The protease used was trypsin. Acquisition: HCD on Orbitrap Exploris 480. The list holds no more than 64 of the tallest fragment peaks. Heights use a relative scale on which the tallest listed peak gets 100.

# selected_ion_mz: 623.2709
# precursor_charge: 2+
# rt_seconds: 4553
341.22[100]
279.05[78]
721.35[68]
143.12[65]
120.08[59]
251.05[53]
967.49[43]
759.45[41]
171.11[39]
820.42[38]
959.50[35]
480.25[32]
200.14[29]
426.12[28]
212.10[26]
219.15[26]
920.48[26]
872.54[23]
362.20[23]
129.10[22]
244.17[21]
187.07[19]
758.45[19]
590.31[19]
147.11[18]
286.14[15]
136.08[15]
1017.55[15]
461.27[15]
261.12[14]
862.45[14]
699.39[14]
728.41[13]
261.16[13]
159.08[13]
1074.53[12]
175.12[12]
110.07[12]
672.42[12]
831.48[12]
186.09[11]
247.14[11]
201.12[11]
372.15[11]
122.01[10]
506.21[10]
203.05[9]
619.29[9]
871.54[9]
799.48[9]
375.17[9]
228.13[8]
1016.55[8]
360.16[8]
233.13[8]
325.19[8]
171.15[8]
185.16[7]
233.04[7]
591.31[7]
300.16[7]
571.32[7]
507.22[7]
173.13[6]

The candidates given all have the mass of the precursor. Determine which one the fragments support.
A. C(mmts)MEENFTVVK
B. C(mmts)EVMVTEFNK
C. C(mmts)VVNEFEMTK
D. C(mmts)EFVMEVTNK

D = C(mmts)EFVMEVTNK. b and y ion matches: 1 for A, 4 for B, 1 for C and 10 for D.

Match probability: 0.99
Annotated peaks:
120.08 → imm F
122.01 → a1
129.10 → y1-H2O
147.11 → y1
251.05 → a2
261.16 → y2
279.05 → b2
360.16 → internal VME
362.20 → y3
426.12 → b3
461.27 → y4
590.31 → y5
721.35 → y6
820.42 → y7
967.49 → y8
Likely interfering peptide: GLDPYNMLPPK, 2+, precursor 622.82. Ions: b2 171.11, y2 244.17, b3 286.14, y3 341.22, y6 699.39, y7 862.45, y8 959.50, y9 1074.53